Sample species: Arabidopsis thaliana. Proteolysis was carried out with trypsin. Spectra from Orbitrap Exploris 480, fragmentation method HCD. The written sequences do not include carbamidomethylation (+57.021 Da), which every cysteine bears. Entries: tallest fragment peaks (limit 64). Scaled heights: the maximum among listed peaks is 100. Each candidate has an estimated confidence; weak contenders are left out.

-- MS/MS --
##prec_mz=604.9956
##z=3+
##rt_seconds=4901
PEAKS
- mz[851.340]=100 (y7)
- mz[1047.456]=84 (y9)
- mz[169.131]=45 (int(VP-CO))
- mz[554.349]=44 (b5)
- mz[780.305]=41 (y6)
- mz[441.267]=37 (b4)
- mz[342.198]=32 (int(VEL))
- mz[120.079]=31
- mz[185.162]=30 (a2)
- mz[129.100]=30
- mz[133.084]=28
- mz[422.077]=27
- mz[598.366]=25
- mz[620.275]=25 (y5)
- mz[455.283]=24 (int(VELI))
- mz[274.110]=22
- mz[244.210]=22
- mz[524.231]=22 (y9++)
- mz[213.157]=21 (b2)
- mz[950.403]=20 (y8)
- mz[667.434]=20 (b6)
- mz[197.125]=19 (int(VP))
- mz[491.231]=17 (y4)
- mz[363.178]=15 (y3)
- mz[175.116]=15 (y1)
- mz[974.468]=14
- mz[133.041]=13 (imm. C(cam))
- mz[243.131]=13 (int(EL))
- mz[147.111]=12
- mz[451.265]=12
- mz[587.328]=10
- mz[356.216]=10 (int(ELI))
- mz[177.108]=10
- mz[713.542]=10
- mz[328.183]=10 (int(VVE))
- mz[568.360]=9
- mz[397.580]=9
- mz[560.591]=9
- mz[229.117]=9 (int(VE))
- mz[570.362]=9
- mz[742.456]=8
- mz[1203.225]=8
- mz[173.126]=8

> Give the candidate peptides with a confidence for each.
IVVELIVPVACEQGMR (98%)

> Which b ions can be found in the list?
b2, b4, b5 and b6.

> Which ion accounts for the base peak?
Identity of m/z 851.340: y7 - the last 7 residues (ACEQGMR), charge 1+.

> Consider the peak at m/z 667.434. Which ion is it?
Identity of m/z 667.434: b6 - the first 6 residues (IVVELI), charge 1+.